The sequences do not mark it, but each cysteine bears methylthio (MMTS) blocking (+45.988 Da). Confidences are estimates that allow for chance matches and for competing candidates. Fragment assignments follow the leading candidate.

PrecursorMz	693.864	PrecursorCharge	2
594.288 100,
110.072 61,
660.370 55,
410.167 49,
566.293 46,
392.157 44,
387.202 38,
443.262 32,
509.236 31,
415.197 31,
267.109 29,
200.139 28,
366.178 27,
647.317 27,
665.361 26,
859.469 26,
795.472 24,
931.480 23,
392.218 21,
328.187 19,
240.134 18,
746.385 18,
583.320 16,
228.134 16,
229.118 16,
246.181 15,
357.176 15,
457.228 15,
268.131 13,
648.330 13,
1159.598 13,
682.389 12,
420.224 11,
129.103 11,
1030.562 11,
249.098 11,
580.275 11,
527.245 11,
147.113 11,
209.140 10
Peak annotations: {"200.139": "a2", "228.134": "b2", "357.176": "b3", "931.480": "y9", "1030.562": "y10", "1159.598": "y11"}
Interpretation: NIEVSSSEVPVAR 0.90
Elemental formula: C58H99N17O22
Calculated mass: 1385.7151 Da
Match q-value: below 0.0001
Protein match: tRNA wybutosine-synthesizing protein 4 (PPM2, Q08282)
Position in protein: 428-440
Protein's organism: Saccharomyces cerevisiae
Observed mass: 1385.713 Da
Order not fixed by the main ion series: N1-I2, S5-R13

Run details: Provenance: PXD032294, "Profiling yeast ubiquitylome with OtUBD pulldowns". The sample under study is from Saccharomyces cerevisiae. Experimental condition: material: whole cell lysate, affinity pulldown eluate; medium: YPD; time: mid-exponential phase. Enzymatic digestion was performed using trypsin. Recorded on Q Exactive.